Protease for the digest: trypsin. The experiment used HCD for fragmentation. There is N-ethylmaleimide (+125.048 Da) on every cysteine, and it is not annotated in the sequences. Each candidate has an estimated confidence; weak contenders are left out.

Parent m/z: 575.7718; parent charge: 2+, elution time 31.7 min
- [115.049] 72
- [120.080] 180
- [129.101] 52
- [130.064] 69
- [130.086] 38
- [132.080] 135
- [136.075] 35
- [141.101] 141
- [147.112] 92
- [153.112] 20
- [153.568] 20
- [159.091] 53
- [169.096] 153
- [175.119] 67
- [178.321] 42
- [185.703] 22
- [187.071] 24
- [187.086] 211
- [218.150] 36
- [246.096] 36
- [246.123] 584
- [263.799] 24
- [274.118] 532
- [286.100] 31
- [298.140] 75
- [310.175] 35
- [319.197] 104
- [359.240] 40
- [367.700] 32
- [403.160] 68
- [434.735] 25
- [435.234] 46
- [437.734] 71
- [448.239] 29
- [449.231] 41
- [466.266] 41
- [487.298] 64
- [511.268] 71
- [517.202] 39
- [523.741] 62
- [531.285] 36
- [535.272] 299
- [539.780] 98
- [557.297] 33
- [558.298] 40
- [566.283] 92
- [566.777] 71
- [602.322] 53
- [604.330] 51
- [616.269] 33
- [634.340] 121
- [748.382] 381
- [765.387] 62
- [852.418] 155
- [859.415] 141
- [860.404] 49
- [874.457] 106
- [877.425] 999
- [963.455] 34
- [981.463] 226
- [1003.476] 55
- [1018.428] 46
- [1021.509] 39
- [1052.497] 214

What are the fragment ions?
[(147.112, "y1+ +K"), (218.150, "y2+ +A"), (319.197, "y3+ +T"), (448.239, "y4+ +E"), (535.272, "y5+ +S"), (634.340, "y6+ +V"), (748.382, "y7+ +N"), (877.425, "y8+ +E"), (274.118, "b2+ +SW"), (403.160, "b3+ +E"), (517.202, "b4+ +N"), (616.269, "b5+ +V"), (129.101, "y1-H2O+"), (130.086, "y1-NH3+"), (859.415, "y8-H2O+"), (860.404, "y8-NH3+"), (523.741, "y9-NH3++"), (246.123, "a2+"), (159.091, "W immonium")]

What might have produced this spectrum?
SWENVSETAK 0.99

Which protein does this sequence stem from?
BY PROTMAP: gi|472586733|gb|EMS24252.1| calcium calmodulin-dependent protein kinase [Rhodosporidium toruloides NP11] gi|647398146|emb|CDR41773.1| RHTO0S06e06018g1_1 [Rhodosporidium toruloides] (FGENESH: predicted gene_3.422, A0A0K3CC31, Rhodotorula toruloides), residues 258 to 267; the same sequence is also encoded elsewhere (other genes: 1).